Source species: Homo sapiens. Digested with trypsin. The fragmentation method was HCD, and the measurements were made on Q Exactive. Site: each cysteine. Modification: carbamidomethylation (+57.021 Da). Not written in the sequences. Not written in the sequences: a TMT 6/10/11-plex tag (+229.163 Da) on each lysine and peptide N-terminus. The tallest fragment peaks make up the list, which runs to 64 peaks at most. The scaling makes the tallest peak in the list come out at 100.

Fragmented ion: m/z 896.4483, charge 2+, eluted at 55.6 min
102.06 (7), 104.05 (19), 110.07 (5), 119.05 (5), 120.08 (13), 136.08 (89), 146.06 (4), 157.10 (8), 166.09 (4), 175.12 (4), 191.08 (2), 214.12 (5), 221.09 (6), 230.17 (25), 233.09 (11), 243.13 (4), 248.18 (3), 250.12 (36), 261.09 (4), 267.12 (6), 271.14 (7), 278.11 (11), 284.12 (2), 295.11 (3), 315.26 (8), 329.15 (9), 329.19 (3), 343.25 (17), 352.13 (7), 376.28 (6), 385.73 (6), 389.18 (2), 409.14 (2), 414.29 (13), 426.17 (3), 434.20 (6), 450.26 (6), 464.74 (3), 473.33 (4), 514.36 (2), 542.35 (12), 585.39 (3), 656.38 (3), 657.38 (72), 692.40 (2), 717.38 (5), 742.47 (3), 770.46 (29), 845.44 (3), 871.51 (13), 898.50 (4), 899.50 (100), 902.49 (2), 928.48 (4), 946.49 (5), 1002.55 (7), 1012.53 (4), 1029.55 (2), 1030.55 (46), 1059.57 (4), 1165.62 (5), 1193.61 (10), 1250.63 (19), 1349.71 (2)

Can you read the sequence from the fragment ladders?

A precursor at m/z 896.4483 with charge 2+ means a neutral mass of 1790.882 Da.

Beginning at a proton (1.007), read the b ions from the N-terminus:
b1 343.25: +342.24 = L/I with the terminal +229.16
b2 414.29: +71.04 = A
b3 542.35: +128.06 = Q
b4 657.38: +115.03 = D
b5 770.46: +113.08 = L/I
b6 899.50: +129.04 = E
b7 1030.55: +131.05 = M
b8 1193.61: +163.06 = Y
b9 1250.63: +57.02 = G
b10 1349.71: +99.08 = V
From: last b ion; to: whole peptide (MH+ - H2O); difference: 424.17 = a stretch that the mass alone does not identify

What the steps support is LAQDLEMYGV<424.17>; they leave the rest open. Any L could be I.

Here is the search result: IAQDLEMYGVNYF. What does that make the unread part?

Gap 424.17 -> NYF (424.175)
The whole peptide comes to 1790.875 Da, against 1790.882 measured.

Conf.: confident, 99%
Peaks accounted for: 102.06 = immonium E | 104.05 = immonium M | 120.08 = immonium F | 136.08 = immonium Y | 157.10 = int. GV | 166.09 = y1 | 214.12 = int. VN | 221.09 = int. YG | 230.17 = whole tag | 243.13 = int. LE | 250.12 = int. NY-CO | 267.12 = int. MY-CO | 271.14 = int. GVN | 278.11 = int. NY | 295.11 = int. MY | 315.26 = a1 | 329.15 = y2 | 343.25 = b1 | 352.13 = int. MYG | 414.29 = b2 | 426.17 = y3-NH3 | 434.20 = int. YGVN | 514.36 = a3 | 542.35 = b3 | 657.38 = b4 | 742.47 = a5 | 770.46 = b5 | 871.51 = a6 | 899.50 = b6 | 1002.55 = a7 | 1012.53 = b7-H2O | 1030.55 = b7 | 1165.62 = a8 | 1193.61 = b8 | 1250.63 = b9 | 1349.71 = b10